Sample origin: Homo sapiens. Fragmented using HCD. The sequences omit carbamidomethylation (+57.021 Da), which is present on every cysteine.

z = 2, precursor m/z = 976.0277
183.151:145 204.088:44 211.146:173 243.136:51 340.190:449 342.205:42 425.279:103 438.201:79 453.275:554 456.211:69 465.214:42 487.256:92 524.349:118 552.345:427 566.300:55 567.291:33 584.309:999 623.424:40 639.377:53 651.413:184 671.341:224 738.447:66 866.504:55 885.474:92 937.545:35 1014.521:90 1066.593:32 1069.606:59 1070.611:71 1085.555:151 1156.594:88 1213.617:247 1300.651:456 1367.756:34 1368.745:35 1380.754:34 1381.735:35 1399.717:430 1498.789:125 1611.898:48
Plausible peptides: {"PLELVVSGAAETLSPPQN[+0.9840]K": 0.65, "PLELVVSGAAETLSPPQ[+0.9840]NK": 0.35}
Protein: Leukocyte immunoglobulin-like receptor subfamily A member 3 (LILRA3, Q8N6C8); Location: 414-432; Species: Homo sapiens
Matched peaks (best match): y5+ = 584.309, b4+ = 453.275, y13+ = 1300.651, b3+ = 340.190, y14+ = 1399.717, b5+ = 552.345, y12+ = 1213.617, y6+ = 671.341, b6+ = 651.413, b2+ = 211.146, y10+ = 1085.555, a2+ = 183.151, y15+ = 1498.789, a5+ = 524.349, a4+ = 425.279, y4+ = 487.256, y8+ = 885.474, y9+ = 1014.521, y11+ = 1156.594, internal-PPQN[+0.9840] = 438.201, b7+ = 738.447, b9+ = 866.504, internal-LE = 243.136, internal-ELV = 342.205, b10+ = 937.545, b14+ = 1367.756, b11+ = 1066.593